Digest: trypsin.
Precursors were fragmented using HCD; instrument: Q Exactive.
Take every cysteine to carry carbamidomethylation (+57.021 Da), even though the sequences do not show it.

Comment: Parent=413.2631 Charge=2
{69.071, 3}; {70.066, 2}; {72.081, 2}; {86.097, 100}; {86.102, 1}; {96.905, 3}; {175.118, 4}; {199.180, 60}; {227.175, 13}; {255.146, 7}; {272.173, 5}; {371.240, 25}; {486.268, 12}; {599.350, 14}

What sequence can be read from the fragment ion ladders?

For precursor m/z 413.2631 and charge 2+: neutral mass 824.512 Da.

y series read C-terminus first; origin at water plus a proton (19.018):
y1 175.118: +156.100 = R
y2 272.173: +97.055 = P
y3 371.240: +99.067 = V
y4 486.268: +115.028 = D
y5 599.350: +113.082 = L/I
From: last y ion; to: whole peptide (MH+); difference: 226.17 = tentatively L/I + L/I

Combined: [226.17]LDVPR. These steps give only the mass of each gap. L = Leu or Ile.

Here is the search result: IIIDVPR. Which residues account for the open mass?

II weighs 226.168, for the gap of 226.17.
The peptide's calculated mass is 824.512 Da.

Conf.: firm, 99%
Fragment annotation: 70.066 imm P | 72.081 imm V | 86.097 imm L/I | 175.118 y1 | 199.180 a2 | 227.175 b2 | 255.146 y2-17 | 272.173 y2 | 371.240 y3 | 486.268 y4 | 599.350 y5